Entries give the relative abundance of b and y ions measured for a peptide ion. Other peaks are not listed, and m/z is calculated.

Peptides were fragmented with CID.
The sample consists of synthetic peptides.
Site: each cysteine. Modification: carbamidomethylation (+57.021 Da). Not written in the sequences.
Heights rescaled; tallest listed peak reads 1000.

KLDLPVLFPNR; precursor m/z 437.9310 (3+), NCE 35
  145.085=1 (y2^2)
  175.119=9 (y1)
  193.611=107 (y3^2)
  242.186=1 (b2)
  267.145=350 (y4^2)
  284.179=77 (b5^2)
  289.162=23 (y2)
  323.687=233 (y5^2)
  333.713=92 (b6^2)
  357.213=2 (b3)
  373.221=2 (y6^2)
  386.215=1000 (y3)
  390.255=538 (b7^2)
  421.748=13 (y7^2)
  463.789=494 (b8^2)
  470.297=85 (b4)
  478.290=1 (y8^2)
  512.315=12 (b9^2)
  533.283=572 (y4)
  567.350=98 (b5)
  569.337=7 (b10^2)
  646.367=210 (y5)
  666.419=486 (b6)
  745.436=8 (y6)
  779.503=459 (b7)
  842.488=1 (y7)
  926.571=39 (b8)

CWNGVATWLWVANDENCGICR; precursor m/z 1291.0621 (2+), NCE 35
  448.234=11 (y3)
  461.160=11 (b3)
  505.255=39 (y4)
  518.182=14 (b4)
  617.250=26 (b5)
  654.277=12 (y11^2)
  665.286=50 (y5)
  688.287=30 (b6)
  747.317=14 (y12^2)
  779.329=65 (y6)
  789.335=31 (b7)
  803.859=27 (y13^2)
  896.898=24 (y14^2)
  908.371=216 (y7)
  947.422=32 (y15^2)
  975.414=74 (b8)
  982.941=60 (y16^2)
  1023.398=138 (y8)
  1032.475=7 (y17^2)
  1088.498=130 (b9)
  1118.007=78 (y19^2)
  1137.441=388 (y9)
  1208.478=1000 (y10)
  1274.578=218 (b10)
  1307.547=655 (y11)
  1373.646=212 (b11)
  1444.683=92 (b12)
  1493.626=760 (y12)
  1558.726=61 (b13)
  1606.710=457 (y13)
  1673.753=66 (b14)
  1792.789=323 (y14)
  1802.796=7 (b15)
  1893.837=255 (y15)
  1916.839=30 (b16)
  1964.874=238 (y16)

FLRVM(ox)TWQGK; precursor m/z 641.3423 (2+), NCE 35
  204.134=143 (y2)
  261.160=45 (b2)
  310.164=31 (y5^2)
  332.186=96 (b5^2)
  332.193=96 (y3)
  417.261=116 (b3)
  433.215=32 (y7^2)
  475.749=63 (b7^2)
  511.266=101 (y8^2)
  516.329=166 (b4)
  518.272=126 (y4)
  539.779=87 (b8^2)
  567.808=134 (y9^2)
  568.289=277 (b9^2)
  619.320=1000 (y5)
  663.365=133 (b5)
  764.412=132 (b6)
  766.355=73 (y6)
  865.424=96 (y7)
  950.492=262 (b7)
  1021.525=39 (y8)
  1078.550=349 (b8)
  1135.572=132 (b9)

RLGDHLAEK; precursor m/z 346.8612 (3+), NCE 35
  147.113=381 (y1)
  164.111=1 (b3^2)
  174.100=5 (y3^2)
  230.642=36 (y4^2)
  270.192=16 (b2)
  276.155=433 (y2)
  290.154=811 (b5^2)
  299.171=259 (y5^2)
  327.214=94 (b3)
  347.193=20 (y3)
  382.214=438 (b7^2)
  385.196=16 (y7^2)
  442.241=397 (b4)
  446.735=1000 (b8^2)
  460.277=391 (y4)
  579.300=367 (b5)
  597.336=7 (y5)
  692.384=33 (b6)
  712.362=1 (y6)
  763.421=4 (b7)
  769.384=3 (y7)

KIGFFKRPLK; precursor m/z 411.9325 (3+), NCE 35
  147.113=32 (y1)
  150.108=1 (b3^2)
  179.128=1 (y3^2)
  242.186=12 (b2)
  257.179=10 (y4^2)
  260.197=1 (y2)
  297.176=3 (b5^2)
  299.208=1 (b3)
  321.227=14 (y5^2)
  357.250=19 (y3)
  361.223=4 (b6^2)
  394.761=44 (y6^2)
  439.274=15 (b7^2)
  446.276=5 (b4)
  468.295=23 (y7^2)
  487.800=57 (b8^2)
  496.806=729 (y8^2)
  513.351=24 (y4)
  553.348=1000 (y9^2)
  593.345=9 (b5)
  641.446=11 (y5)
  721.440=3 (b6)
  788.514=3 (y6)
  935.583=1 (y7)

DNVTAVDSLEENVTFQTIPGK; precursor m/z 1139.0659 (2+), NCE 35
  329.146=15 (b3)
  414.271=88 (y4)
  430.193=50 (b4)
  515.319=162 (y5)
  600.299=107 (b6)
  617.327=42 (y11^2)
  643.377=145 (y6)
  681.849=30 (y12^2)
  715.326=75 (b7)
  738.391=116 (y13^2)
  790.446=262 (y7)
  802.358=43 (b8)
  839.420=80 (y15^2)
  891.493=231 (y8)
  915.442=179 (b9)
  924.473=169 (y17^2)
  974.997=251 (y18^2)
  990.562=276 (y9)
  1024.531=909 (y19^2)
  1044.484=135 (b10)
  1081.552=247 (y20^2)
  1104.605=325 (y10)
  1173.527=120 (b11)
  1233.647=76 (y11)
  1287.570=108 (b12)
  1362.690=428 (y12)
  1386.638=298 (b13)
  1475.774=99 (y13)
  1487.686=213 (b14)
  1634.754=172 (b15)
  1677.833=109 (y15)
  1762.813=133 (b16)
  1776.901=34 (y16)
  1847.938=35 (y17)
  1863.861=102 (b17)
  1976.945=1000 (b18)

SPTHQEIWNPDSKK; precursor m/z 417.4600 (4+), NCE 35
  121.418=3 (y3^3)
  147.113=68 (y1)
  181.624=143 (y3^2)
  185.092=175 (b2)
  192.111=2 (y5^3)
  212.103=21 (b4^2)
  230.126=16 (y6^3)
  239.137=38 (y4^2)
  275.208=10 (y2)
  276.132=45 (b5^2)
  286.140=32 (b3)
  287.663=834 (y5^2)
  292.152=31 (y7^3)
  329.847=14 (y8^3)
  340.654=141 (b6^2)
  344.685=103 (y6^2)
  362.240=276 (y3)
  372.861=22 (y9^3)
  397.196=521 (b7^2)
  423.199=42 (b4)
  437.725=229 (y7^2)
  461.233=60 (y11^3)
  477.267=153 (y4)
  490.235=218 (b8^2)
  494.267=141 (y8^2)
  494.916=1000 (y12^3)
  507.576=120 (b13^3)
  547.257=387 (b9^2)
  551.257=39 (b5)
  558.788=56 (y9^2)
  574.320=345 (y5)
  595.783=13 (b10^2)
  622.817=57 (y10^2)
  653.297=66 (b11^2)
  680.300=86 (b6)
  688.362=78 (y6)
  691.347=13 (y11^2)
  696.813=14 (b12^2)
  760.860=22 (b13^2)
  790.397=2 (y13^2)
  793.384=126 (b7)
  874.442=9 (y7)
  979.463=18 (b8)
  1093.506=8 (b9)

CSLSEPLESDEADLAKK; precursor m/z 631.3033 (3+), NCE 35
  230.168=20 (y4^2)
  248.070=65 (b2)
  275.208=8 (y2)
  287.682=2 (y5^2)
  323.200=7 (y6^2)
  346.245=12 (y3)
  361.154=98 (b3)
  387.721=15 (y7^2)
  445.235=13 (y8^2)
  448.186=24 (b4)
  459.329=56 (y4)
  488.751=66 (y9^2)
  553.272=33 (y10^2)
  574.356=27 (y5)
  577.229=42 (b5)
  609.814=14 (y11^2)
  645.393=26 (y6)
  658.341=315 (y12^2)
  674.281=14 (b6)
  722.862=215 (y13^2)
  766.378=1000 (y14^2)
  774.436=33 (y7)
  787.365=18 (b7)
  822.920=905 (y15^2)
  866.436=154 (y16^2)
  873.399=11 (b16^2)
  889.463=26 (y8)
  916.408=11 (b8)
  976.495=70 (y9)
  1003.440=4 (b9)
  1105.537=26 (y10)
  1118.467=8 (b10)
  1218.621=3 (y11)
  1247.510=3 (b11)
  1315.674=10 (y12)
  1318.547=3 (b12)
  1433.574=2 (b13)
  1444.717=1 (y13)
  1546.658=1 (b14)
  1617.695=2 (b15)

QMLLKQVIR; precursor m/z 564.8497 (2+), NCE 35
  175.119=235 (y1)
  258.169=13 (y4^2)
  260.106=220 (b2)
  288.203=198 (y2)
  322.216=105 (y5^2)
  373.190=374 (b3)
  378.758=135 (y6^2)
  387.271=302 (y3)
  421.252=19 (b7^2)
  435.300=548 (y7^2)
  477.794=14 (b8^2)
  486.274=189 (b4)
  500.820=183 (y8^2)
  515.330=979 (y4)
  614.369=56 (b5)
  643.425=1000 (y5)
  742.428=57 (b6)
  756.509=700 (y6)
  841.496=85 (b7)
  869.593=950 (y7)
  954.581=245 (b8)
  1000.634=35 (y8)